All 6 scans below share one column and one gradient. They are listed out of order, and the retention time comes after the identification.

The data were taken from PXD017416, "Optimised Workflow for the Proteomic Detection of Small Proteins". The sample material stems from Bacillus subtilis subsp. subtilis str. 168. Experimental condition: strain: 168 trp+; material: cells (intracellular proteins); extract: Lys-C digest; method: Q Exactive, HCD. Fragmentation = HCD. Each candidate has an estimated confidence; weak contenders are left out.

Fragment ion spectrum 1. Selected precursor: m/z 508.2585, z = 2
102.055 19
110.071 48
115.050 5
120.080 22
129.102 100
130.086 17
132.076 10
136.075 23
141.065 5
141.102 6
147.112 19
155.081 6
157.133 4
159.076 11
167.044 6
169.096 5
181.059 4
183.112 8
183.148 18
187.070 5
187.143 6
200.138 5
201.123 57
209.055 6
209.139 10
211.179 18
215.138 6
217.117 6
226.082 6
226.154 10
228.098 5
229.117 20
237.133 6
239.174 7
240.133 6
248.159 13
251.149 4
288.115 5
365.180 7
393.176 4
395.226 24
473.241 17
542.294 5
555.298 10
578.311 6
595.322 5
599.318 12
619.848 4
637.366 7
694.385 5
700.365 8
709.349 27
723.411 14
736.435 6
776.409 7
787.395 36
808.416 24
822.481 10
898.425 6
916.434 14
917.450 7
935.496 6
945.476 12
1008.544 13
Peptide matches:
#1 VESTGFFTK	very high
Annotated peaks:
m/z 102.06: imm(E)
m/z 120.08: imm(F)
m/z 129.10: y1-H2O
m/z 130.09: y1-NH3
m/z 147.11: y1
m/z 201.12: a2
m/z 229.12: b2
m/z 248.16: y2
m/z 393.18: internal STGF
m/z 395.23: y3
m/z 542.29: y4
m/z 599.32: y5
m/z 700.37: y6
m/z 787.40: y7
m/z 898.43: y8-H2O
m/z 916.43: y8
RT (min): 63.9

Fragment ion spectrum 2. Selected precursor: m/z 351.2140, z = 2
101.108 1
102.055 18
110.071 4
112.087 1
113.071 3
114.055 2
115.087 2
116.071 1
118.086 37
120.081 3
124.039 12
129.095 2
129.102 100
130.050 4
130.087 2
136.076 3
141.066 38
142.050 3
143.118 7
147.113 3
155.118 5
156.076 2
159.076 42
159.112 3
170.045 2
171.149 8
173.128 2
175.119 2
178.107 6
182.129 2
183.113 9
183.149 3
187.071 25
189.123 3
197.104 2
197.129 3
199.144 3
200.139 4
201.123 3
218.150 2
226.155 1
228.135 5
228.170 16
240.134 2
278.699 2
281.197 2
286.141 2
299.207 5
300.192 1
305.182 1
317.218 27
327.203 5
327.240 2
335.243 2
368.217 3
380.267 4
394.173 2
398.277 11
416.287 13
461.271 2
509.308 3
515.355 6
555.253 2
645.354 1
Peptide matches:
#1 GEVVKAV	very high
Annotated peaks:
m/z 101.11: imm(K)
m/z 102.06: imm(E)
m/z 118.09: y1
m/z 159.08: a2
m/z 187.07: b2
m/z 189.12: y2
m/z 286.14: b3
m/z 299.21: y3-H2O
m/z 300.19: y3-NH3
m/z 317.22: y3
m/z 327.24: internal VVK
m/z 398.28: y4-H2O
m/z 416.29: y4
m/z 515.36: y5
RT (min): 24.5

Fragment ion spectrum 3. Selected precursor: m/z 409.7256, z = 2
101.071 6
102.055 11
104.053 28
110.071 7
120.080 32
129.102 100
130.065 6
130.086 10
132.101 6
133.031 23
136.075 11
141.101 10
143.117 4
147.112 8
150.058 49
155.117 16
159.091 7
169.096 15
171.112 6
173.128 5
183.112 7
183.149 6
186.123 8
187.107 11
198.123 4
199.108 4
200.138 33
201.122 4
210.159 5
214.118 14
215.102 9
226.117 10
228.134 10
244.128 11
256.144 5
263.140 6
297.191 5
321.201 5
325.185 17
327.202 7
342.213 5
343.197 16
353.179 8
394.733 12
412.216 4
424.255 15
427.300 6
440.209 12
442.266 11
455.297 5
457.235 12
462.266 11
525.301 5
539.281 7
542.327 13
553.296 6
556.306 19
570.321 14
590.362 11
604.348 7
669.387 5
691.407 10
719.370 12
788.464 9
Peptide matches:
#1 VDKVNIM	very high
Annotated peaks:
m/z 104.05: imm(M)
m/z 150.06: y1
m/z 187.11: a2
m/z 215.10: b2
m/z 263.14: y2
m/z 325.19: b3-H2O
m/z 327.20: internal VNI
m/z 342.21: internal KVN
m/z 343.20: b3
m/z 424.26: b4-H2O
m/z 442.27: b4
m/z 455.30: internal KVNI
m/z 457.24: internal DKVN
m/z 539.28: b5-NH3
m/z 556.31: b5
m/z 604.35: y5
m/z 669.39: b6
m/z 719.37: y6
RT (min): 53.1

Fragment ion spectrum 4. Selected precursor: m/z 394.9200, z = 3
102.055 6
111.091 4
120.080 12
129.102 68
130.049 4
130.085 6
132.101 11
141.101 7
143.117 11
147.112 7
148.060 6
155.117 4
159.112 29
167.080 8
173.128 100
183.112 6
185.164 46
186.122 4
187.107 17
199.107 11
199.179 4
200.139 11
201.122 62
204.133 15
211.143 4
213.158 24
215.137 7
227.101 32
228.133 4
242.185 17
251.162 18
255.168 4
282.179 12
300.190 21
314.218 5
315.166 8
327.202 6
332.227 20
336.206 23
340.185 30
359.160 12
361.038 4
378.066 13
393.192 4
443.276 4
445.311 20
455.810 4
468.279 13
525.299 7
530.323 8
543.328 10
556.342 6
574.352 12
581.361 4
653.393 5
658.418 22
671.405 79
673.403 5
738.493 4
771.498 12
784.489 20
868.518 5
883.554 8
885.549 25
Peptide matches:
#1 VSLVLPELKGK	very high
Annotated peaks:
m/z 102.06: imm(E)
m/z 129.10: y1-H2O
m/z 130.09: y1-NH3
m/z 147.11: y1
m/z 159.11: a2
m/z 186.12: y2-H2O
m/z 187.11: b2
m/z 204.13: y2
m/z 282.18: b3-H2O
m/z 300.19: b3
m/z 314.22: y3-H2O
m/z 327.20: y6-H2O 2+
m/z 332.23: y3
m/z 336.21: y6 2+
m/z 340.19: internal LPE
m/z 445.31: y4
m/z 468.28: internal PELK
m/z 525.30: internal PELKG
m/z 556.34: y5-H2O
m/z 574.35: y5
m/z 653.39: y6-H2O
m/z 671.41: y6
m/z 784.49: y7
m/z 883.55: y8
RT (min): 79.3

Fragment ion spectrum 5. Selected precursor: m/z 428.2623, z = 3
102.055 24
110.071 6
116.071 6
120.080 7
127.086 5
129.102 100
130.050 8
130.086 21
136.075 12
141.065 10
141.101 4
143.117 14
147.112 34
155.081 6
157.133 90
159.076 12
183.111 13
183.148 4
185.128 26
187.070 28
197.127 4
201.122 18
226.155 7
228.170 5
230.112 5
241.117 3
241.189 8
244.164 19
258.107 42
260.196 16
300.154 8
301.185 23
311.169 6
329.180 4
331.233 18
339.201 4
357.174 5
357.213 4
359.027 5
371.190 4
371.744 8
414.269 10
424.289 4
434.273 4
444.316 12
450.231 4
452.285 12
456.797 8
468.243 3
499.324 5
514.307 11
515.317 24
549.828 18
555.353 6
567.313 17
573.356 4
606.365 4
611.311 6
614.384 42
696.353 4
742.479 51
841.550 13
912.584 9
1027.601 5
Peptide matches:
#1 ALADAVKVTLGPK	very high
Annotated peaks:
m/z 127.09: internal GP-CO
m/z 129.10: y1-H2O
m/z 130.09: y1-NH3
m/z 147.11: y1
m/z 155.08: internal GP
m/z 157.13: a2
m/z 159.08: internal AD-CO
m/z 183.11: internal VT-H2O
m/z 185.13: b2
m/z 187.07: internal AD
m/z 201.12: internal VT
m/z 226.16: y2-H2O
m/z 228.17: a3
m/z 244.16: y2
m/z 258.11: internal ADA
m/z 300.15: internal LAD
m/z 301.19: y3
m/z 357.17: internal ADAV
m/z 371.19: b4
m/z 371.74: y7 2+
m/z 414.27: y4
m/z 456.80: y9 2+
m/z 514.31: y10 2+
m/z 515.32: y5
m/z 549.83: y11 2+
m/z 606.37: y12 2+
m/z 614.38: y6
m/z 742.48: y7
m/z 841.55: y8
m/z 912.58: y9
m/z 1027.60: y10
RT (min): 80.3

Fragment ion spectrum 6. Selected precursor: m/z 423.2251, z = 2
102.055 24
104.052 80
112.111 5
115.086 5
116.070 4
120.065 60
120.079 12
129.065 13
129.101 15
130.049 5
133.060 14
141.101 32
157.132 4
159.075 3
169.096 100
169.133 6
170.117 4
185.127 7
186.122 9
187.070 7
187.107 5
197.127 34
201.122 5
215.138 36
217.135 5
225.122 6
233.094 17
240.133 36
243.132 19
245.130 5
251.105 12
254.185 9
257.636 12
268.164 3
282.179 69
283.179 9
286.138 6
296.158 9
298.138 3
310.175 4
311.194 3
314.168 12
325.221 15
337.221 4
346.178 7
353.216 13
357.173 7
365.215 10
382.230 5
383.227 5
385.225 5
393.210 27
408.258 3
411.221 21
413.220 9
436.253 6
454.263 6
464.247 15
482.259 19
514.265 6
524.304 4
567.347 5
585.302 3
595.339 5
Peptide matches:
#1 EIAPALMT	very high
Annotated peaks:
m/z 102.06: a1
m/z 104.05: imm(M)
m/z 120.07: y1
m/z 141.10: internal AP-CO
m/z 157.13: internal IA-CO
m/z 169.10: internal AP
m/z 185.13: internal IA
m/z 215.14: a2
m/z 217.14: internal LM-CO
m/z 225.12: b2-H2O
m/z 233.09: y2-H2O
m/z 240.13: internal APA
m/z 243.13: b2
m/z 245.13: internal LM
m/z 251.11: y2
m/z 282.18: internal IAP
m/z 296.16: b3-H2O
m/z 314.17: b3
m/z 346.18: y3-H2O
m/z 353.22: internal IAPA
m/z 383.23: a4
m/z 393.21: b4-H2O
m/z 411.22: b4
m/z 413.22: internal PALM
m/z 454.26: a5
m/z 464.25: b5-H2O
m/z 482.26: b5
m/z 514.27: y5-H2O
m/z 567.35: a6
m/z 585.30: y6-H2O
m/z 595.34: b6
RT (min): 88.3